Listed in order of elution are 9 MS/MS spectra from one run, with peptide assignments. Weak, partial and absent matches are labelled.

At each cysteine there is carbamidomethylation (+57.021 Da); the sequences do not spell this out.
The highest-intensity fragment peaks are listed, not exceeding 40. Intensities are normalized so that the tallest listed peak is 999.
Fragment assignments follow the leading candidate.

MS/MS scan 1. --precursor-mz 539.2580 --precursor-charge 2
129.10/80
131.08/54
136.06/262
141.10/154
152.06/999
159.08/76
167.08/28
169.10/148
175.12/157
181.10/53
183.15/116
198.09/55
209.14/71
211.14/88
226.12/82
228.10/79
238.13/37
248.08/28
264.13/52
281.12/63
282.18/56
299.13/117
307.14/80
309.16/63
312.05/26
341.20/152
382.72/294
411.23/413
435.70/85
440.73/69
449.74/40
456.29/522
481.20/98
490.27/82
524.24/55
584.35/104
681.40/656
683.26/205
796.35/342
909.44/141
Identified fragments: 175.12 y1 +R; 456.29 y4 +PAL; 584.35 y5 +Q; 681.40 y6 +P; 341.20 y6++; 159.08 b2 +AS; 382.72 y7-H3PO4++; 411.23 y8-H3PO4++; 198.09 b3-H2O; 299.13 b4-H3PO4; 524.24 b6-H3PO4; 131.08 a2; 490.27 prec-H3PO4++; 169.10 internal PA; 226.12 internal PQ; 282.18 internal PAL
Peptide call: ASGT(+79.97)PQPALR - 0.99
Theoretical neutral mass: 1076.5016 Da
Source protein: Pleckstrin homology-like domain family B member 2 (PHLDB2, Q86SQ0)
Taxon: Homo sapiens

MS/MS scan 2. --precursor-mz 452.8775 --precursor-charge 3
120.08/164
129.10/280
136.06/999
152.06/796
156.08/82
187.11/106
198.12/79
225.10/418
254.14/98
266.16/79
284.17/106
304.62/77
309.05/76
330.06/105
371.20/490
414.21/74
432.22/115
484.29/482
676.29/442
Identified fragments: 284.17 y2 +HK; 371.20 y3 +S; 484.29 y4 +I; 414.21 y7++ +EDV; 129.10 y1-H2O; 266.16 y2-H2O; 198.12 b2-H3PO4; 432.22 b4-H3PO4; 676.29 b6-H3PO4; 120.08 F immonium
Peptide call: KS(+79.97)FSEDVISHK - 0.65; or KSFS(+79.97)EDVISHK - 0.30
These differ only in where the modification sits.
Source protein: Dystonin (DST, Q03001)
Taxon: Homo sapiens

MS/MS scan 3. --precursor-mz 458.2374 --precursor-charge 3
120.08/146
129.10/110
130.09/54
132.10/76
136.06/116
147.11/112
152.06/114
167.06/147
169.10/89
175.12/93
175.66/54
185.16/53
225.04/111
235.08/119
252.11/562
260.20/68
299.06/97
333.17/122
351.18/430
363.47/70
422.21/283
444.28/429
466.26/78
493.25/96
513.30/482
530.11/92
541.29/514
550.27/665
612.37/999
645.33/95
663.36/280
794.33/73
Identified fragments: 147.11 y1 +K; 260.20 y2 +L; 444.28 y4 +PS; 252.11 b2 +NH; 351.18 b3 +V; 422.21 b4 +A; 493.25 b5 +A; 550.27 b6 +G; 663.36 b7 +L; 129.10 y1-H2O; 130.09 y1-NH3; 513.30 y5-H3PO4; 612.37 y6-H3PO4; 235.08 b2-NH3; 333.17 b3-H2O
Peptide call: NHVAAGLVS(+79.97)PSLK - 0.99
Theoretical neutral mass: 1371.6912 Da
Source protein: Serine/arginine-rich splicing factor 11 (SRSF11, Q05519)
Taxon: Homo sapiens

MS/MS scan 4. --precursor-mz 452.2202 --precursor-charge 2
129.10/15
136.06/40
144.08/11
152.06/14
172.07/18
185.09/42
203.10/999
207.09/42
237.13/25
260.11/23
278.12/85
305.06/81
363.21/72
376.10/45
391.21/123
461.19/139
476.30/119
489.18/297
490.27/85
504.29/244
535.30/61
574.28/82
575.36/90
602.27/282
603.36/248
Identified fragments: 203.10 y2 +PS; 305.06 b2 +HS(+79.97); 376.10 b3 +A; 489.18 b4 +I; 602.27 b5 +I; 185.09 y2-H2O; 207.09 b2-H3PO4; 278.12 b3-H3PO4; 391.21 b4-H3PO4; 504.29 b5-H3PO4; 603.36 b6-H3PO4; 461.19 a4; 574.28 a5
Peptide call: HS(+79.97)AIIVPS - 0.99
Theoretical neutral mass: 902.4263 Da
Source protein: Tyrosine-protein phosphatase non-receptor type 14 (PTPN14, Q15678)
Taxon: Homo sapiens

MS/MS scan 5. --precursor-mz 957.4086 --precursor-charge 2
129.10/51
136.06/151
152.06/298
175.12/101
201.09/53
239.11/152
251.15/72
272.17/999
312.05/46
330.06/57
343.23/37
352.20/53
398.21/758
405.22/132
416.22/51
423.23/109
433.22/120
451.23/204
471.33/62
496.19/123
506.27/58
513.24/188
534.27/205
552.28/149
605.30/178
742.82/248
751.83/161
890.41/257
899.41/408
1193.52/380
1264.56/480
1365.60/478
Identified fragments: 175.12 y1 +R; 272.17 y2 +P; 496.19 y4 +GS(+79.97); 201.09 b2 +EA; 451.23 b4 +LH; 552.28 b5 +T; 398.21 y4-H3PO4; 513.24 y5-H3PO4; 1193.52 y11-H3PO4; 1264.56 y12-H3PO4; 1365.60 y13-H3PO4; 751.83 y14-H3PO4++; 433.22 b4-H2O; 534.27 b5-H2O; 605.30 b6-H2O; 423.23 a4; 239.11 internal HT; 251.15 internal LH; 352.20 internal LHT
Peptide call: EALHTAGYEMSLN(+0.98)GS(+79.97)PR - 0.80

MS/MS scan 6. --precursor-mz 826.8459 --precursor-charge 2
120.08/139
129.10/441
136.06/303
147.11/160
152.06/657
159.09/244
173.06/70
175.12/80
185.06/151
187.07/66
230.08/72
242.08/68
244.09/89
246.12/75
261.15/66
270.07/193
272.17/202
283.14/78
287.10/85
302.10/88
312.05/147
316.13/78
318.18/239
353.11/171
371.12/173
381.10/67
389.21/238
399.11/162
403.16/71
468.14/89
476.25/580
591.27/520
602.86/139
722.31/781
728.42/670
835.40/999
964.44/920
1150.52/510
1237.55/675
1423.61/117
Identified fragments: 147.11 y1 +K; 261.15 y2 +N; 318.18 y3 +G; 389.21 y4 +A; 476.25 y5 +S; 591.27 y6 +D; 722.31 y7 +M; 835.40 y8 +L; 964.44 y9 +E; 1150.52 y10 +W; 1237.55 y11 +S; 1423.61 y13 +GE; 230.08 b2 +NN(+0.98); 287.10 b3 +G; 129.10 y1-H2O; 270.07 b3-NH3; 399.11 b4-NH3; 173.06 internal N(+0.98)G; 187.07 internal GE; 302.10 internal N(+0.98)GE; 316.13 internal WE; 403.16 internal ESW; 159.09 W immonium
Peptide call: NN(+0.98)GESWELMDSAGNK - 0.95
Theoretical neutral mass: 1651.6784 Da
Source protein: Periplakin (PPL, O60437)
Taxon: Homo sapiens

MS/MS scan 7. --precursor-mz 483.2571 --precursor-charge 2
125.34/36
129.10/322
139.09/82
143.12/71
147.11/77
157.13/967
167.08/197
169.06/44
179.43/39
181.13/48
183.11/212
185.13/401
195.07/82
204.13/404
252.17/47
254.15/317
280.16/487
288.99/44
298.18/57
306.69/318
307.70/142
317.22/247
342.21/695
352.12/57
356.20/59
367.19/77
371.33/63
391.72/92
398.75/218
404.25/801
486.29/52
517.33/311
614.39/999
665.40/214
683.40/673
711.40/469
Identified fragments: 147.11 y1 +K; 204.13 y2 +G; 317.22 y3 +L; 404.25 y4 +S; 517.33 y5 +L; 614.39 y6 +P; 307.70 y6++; 185.13 b2 +AL; 352.12 b3 +S(+79.97); 129.10 y1-H2O; 683.40 y7-H3PO4; 342.21 y7-H3PO4++; 398.75 y8-H3PO4++; 254.15 b3-H3PO4; 157.13 a2; 280.16 internal PLS-H2O; 298.18 internal PLS
Peptide call: ALS(+79.97)PLSLGK - 0.99
Theoretical neutral mass: 964.4994 Da
Source protein: Centromere protein F (CENPF, P49454)
Taxon: Homo sapiens

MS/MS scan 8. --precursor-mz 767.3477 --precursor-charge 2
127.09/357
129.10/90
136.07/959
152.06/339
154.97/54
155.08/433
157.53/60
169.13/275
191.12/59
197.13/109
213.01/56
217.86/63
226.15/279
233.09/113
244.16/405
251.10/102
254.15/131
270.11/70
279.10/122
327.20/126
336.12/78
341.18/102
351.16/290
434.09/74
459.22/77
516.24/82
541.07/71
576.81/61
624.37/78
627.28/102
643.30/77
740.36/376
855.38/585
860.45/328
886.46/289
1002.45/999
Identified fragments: 244.16 y2 +PK; 627.28 y5 +TTT(+79.97); 740.36 y6 +L; 855.38 y7 +D; 1002.45 y8 +F; 279.10 b2 +YD; 336.12 b3 +G; 129.10 y1-H2O; 226.15 y2-H2O; 327.20 y3-H3PO4; 251.10 a2; 127.09 internal GP-CO; 155.08 internal GP; 169.13 internal PV-CO; 197.13 internal PV; 254.15 internal GPV; 270.11 internal DGP; 459.22 internal PVFD; 136.07 Y immonium
Peptide call: YDGPVFDLTTT(+79.97)PK - 0.95
Theoretical neutral mass: 1532.6800 Da
Source protein: Dihydropyrimidinase-related protein 3 (DPYSL3, Q14195)
Taxon: Homo sapiens

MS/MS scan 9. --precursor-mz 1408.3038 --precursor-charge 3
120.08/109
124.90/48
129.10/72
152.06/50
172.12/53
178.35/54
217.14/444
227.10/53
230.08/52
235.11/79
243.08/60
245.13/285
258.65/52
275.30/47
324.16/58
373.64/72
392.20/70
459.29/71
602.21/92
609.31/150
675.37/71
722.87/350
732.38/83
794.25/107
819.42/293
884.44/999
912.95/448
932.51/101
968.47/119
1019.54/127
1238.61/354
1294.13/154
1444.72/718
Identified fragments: 459.29 y4; 675.37 y6 +SE; 732.38 y7 +G; 819.42 y8 +S; 932.51 y9 +L; 1019.54 y10 +S; 1444.72 y14; 722.87 y14++; 884.44 y17++ +PPE; 912.95 y18++ +G; 245.13 b2 +ML; 392.20 b3 +F; 129.10 y1-H2O; 968.47 y19-NH3++; 1294.13 y25-H2O++; 217.14 a2; 227.10 internal PE; 324.16 internal PPE; 602.21 internal PEEMD; 120.08 F immonium
Peptide call: MLFS(+79.97)PEEMDLSQEQPLDAQQGPPEPAQESLSGSESKPK selected as M+1 - 0.60; or MLFSPEEMDLS(+79.97)QEQPLDAQQGPPEPAQESLSGSESKPK selected as M+1 - 0.30
These differ only in where the modification sits.
Source protein: Prolyl 3-hydroxylase 1 (P3H1, Q32P28)
Taxon: Homo sapiens

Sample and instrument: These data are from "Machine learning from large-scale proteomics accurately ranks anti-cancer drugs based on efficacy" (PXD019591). Material from Homo sapiens was analysed. Experimental condition: material: cancer cell line. Proteins were proteolysed with trypsin. The peptides were measured on Q Exactive Plus.